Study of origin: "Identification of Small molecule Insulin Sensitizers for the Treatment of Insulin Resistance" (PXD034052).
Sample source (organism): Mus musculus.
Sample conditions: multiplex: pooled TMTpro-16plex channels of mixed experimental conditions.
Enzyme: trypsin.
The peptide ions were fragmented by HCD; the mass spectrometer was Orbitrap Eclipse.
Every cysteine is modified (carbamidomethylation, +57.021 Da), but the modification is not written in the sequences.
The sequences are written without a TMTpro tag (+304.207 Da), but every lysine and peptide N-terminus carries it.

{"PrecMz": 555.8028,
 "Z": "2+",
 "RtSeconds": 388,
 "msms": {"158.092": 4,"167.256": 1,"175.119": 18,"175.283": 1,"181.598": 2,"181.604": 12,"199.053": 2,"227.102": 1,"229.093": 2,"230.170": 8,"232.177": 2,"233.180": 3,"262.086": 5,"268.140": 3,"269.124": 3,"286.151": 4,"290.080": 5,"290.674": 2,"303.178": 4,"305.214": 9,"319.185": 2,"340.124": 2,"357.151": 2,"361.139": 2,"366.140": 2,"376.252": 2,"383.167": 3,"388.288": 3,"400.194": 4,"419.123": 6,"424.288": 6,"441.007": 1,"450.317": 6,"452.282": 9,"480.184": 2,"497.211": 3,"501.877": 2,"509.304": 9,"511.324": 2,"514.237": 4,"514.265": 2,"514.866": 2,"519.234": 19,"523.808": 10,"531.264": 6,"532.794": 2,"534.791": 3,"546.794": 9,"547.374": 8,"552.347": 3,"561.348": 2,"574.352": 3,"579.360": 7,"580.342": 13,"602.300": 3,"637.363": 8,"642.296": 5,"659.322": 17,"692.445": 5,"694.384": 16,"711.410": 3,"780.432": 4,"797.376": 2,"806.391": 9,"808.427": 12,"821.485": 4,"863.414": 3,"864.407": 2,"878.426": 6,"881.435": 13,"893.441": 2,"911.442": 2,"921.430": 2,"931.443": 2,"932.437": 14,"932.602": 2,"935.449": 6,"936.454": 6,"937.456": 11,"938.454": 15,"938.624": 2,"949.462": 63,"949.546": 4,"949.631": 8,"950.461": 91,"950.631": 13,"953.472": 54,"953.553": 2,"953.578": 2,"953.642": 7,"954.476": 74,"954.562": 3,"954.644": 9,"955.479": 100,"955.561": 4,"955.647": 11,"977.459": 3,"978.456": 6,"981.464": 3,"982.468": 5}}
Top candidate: FGAGGNQR
Probability: 0.99
Other contenders: n/a
Elemental formula: C41[13C]7H76N14[15N]2O14 | Taxon: Mus musculus | Measured neutral mass: 1109.591 Da | Cleavage: one end was not made by the enzyme
Fragment assignments: 175.119 y(1), 303.178 y(2), 531.264 y(5), 602.300 y(6), 659.322 y(7), 452.282 b(1), 509.304 b(2), 580.342 b(3), 637.363 b(4), 694.384 b(5), 808.427 b(6), 158.092 y(1)-17, 286.151 y(2)-17, 400.194 y(3)-17, 514.237 y(5)-17, 642.296 y(7)-17, 424.288 a(1), 552.347 a(3), 780.432 a(6), 546.794 p-18(2+), 305.214 cleaved tag